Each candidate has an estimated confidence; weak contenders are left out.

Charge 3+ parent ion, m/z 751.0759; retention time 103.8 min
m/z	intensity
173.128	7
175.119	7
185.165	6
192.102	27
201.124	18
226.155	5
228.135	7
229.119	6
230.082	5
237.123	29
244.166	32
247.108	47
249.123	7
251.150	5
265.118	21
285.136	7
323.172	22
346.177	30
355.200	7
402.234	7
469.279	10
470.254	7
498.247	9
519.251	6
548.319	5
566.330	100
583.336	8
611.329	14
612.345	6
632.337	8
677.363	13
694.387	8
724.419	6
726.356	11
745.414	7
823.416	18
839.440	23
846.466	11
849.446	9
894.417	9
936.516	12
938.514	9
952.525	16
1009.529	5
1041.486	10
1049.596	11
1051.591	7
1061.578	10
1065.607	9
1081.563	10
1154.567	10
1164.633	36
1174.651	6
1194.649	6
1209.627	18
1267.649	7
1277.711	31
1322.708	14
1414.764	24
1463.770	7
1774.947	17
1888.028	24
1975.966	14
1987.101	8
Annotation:
173.128  internal TV-28
201.124  internal TV
226.155  y(2)-18
228.135  internal LGG
229.119  internal LD
237.123  a(2)
244.166  y(2)
247.108  b(2)-18
251.150  internal HL
265.118  b(2)
285.136  internal FH
323.172  internal QPP
346.177  b(3)-18
355.200  y(3)-17
469.279  y(4)
566.330  y(5)
677.363  y(6)-17
694.387  y(6)
936.516  y(8)
1049.596  y(9)
1164.633  y(10)
1277.711  y(11)
1414.764  y(12)
1774.947  y(16)
1888.028  y(17)
1987.101  y(18)
Candidate: YTVLGGVFHLDLLEQPPQPK (prob. 99%)
Modified residues: none; Calculated mass: 2250.2049 Da; Protein match: CASC1 C-terminal domain-containing protein (g.5123, A0A1B6FPG4); Location: 365-384; Precursor neutral mass: 2250.206 Da; Residues whose order the peaks leave open: Y1-T2, G5-F8, L13-E14, P17-Q18, P19-K20

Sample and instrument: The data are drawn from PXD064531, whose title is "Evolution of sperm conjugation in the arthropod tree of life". Sample details: organism: Cuerna striata; material: spermatostyles (pooled from several males); extract: SDS-PAGE gel slice, in-gel tryptic digest; fraction: gel slice 2. Enzyme used for proteolysis: trypsin. Tandem mass spectra were obtained on Orbitrap Fusion Lumos.